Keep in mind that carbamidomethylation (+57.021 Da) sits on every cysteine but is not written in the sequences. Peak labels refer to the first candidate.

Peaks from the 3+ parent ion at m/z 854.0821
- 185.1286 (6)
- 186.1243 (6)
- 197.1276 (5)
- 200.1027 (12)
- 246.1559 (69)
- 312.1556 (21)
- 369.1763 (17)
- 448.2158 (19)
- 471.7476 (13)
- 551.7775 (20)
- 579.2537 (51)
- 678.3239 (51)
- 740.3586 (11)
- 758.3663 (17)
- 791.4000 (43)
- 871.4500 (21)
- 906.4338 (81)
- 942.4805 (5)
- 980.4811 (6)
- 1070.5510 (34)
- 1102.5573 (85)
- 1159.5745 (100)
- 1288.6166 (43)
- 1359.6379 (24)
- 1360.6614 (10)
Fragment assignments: 246.1559 (y2 +AR), 448.2158 (y4 +SD), 579.2537 (y5 +M), 678.3239 (y6 +V), 791.4000 (y7 +L), 906.4338 (y8 +D), 1102.5573 (y10 +PV), 551.7775 (y10++), 1159.5745 (y11 +G), 1288.6166 (y12 +E), 1359.6379 (y13 +A), 185.1286 (b2 +LA), 758.3663 (b8), 871.4500 (b9 +L), 942.4805 (b10 +A), 1070.5510 (b11 +Q), 740.3586 (b8-H2O), 197.1276 (PV internal), 200.1027 (QA internal), 312.1556 (PVD internal), 369.1763 (GPVD internal)
Matches:
1) LATSGEQALAQMAEGPVDLVMSDAR 0.99
Chemical formula: C106H178N30O39S2
Bond coverage: 15 of 24
Source protein: Response regulator (PP_2942, Q88IQ7)
Position in protein: 41-65
Neutral mass: 2559.224 Da
Order not fixed by the main ion series: L1-A2, T3-A8, P16-V17, S22-D23, A24-R25

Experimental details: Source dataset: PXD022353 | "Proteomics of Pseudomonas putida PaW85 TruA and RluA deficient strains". Derived from Pseudomonas putida KT2440. Experimental condition: strain: PaW85 (KT2440 isogenic); material: whole cells; genotype: wild type; medium: M9 glucose + casamino acids; time: mid-log phase. The enzyme used for digestion was trypsin. Instrument for these spectra: LTQ Orbitrap XL.